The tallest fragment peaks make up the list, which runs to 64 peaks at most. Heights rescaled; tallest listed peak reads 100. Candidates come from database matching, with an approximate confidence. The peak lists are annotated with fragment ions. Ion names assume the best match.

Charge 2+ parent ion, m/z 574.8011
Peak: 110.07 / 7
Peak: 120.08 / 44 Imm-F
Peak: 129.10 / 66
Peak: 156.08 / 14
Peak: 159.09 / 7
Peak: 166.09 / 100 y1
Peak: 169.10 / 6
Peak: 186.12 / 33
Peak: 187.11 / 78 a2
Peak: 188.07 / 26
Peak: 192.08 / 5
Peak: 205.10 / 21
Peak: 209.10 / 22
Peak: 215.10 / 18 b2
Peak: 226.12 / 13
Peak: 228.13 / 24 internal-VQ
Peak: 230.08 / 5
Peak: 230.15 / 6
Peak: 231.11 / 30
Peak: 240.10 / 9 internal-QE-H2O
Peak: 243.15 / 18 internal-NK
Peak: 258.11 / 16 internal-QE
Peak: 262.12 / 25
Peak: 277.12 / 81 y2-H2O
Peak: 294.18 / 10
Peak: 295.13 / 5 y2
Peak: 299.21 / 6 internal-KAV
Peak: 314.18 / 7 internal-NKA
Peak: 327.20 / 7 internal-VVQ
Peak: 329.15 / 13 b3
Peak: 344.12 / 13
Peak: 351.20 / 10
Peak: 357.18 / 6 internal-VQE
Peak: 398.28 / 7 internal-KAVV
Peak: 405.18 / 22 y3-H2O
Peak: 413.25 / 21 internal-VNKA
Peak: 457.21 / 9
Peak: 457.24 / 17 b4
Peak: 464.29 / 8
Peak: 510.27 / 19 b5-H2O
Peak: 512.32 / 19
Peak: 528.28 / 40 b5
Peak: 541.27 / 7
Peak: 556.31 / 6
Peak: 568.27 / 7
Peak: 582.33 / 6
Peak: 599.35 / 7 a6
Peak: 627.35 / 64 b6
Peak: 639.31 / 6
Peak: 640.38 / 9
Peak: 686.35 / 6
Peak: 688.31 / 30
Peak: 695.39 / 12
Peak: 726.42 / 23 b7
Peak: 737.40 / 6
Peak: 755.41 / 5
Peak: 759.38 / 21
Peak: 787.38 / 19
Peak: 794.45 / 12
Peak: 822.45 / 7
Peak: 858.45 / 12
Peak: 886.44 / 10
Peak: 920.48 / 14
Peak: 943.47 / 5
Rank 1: DVNKAVVQEF
How sure: 99%
PTMs: none
Error: +0.3 ppm
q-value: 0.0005
From protein: Probable 3-hydroxyisobutyrate dehydrogenase, mitochondrial (B0250.5, Q9XTI0)
Organism: Caenorhabditis elegans
Precursor neutral mass: 1147.588 Da
Residues the ladder does not order: D1-V2

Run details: This one is from Caenorhabditis elegans. Sample details: strain: syp-4::ha(ie29); gfp::cosa-1(meIs8); genotype: HA-tagged SYP-4, GFP-tagged COSA-1; material: meiotic nuclei from germline; time: young adult (48 hours after L1); medium: peptone-enriched nematode growth medium with E. coli OP50; treatment: bait: anti-HA antibody (SYP-4::HA); extract: anti-HA immunoprecipitation, in-gel digestion. For digestion, chymotrypsin was used.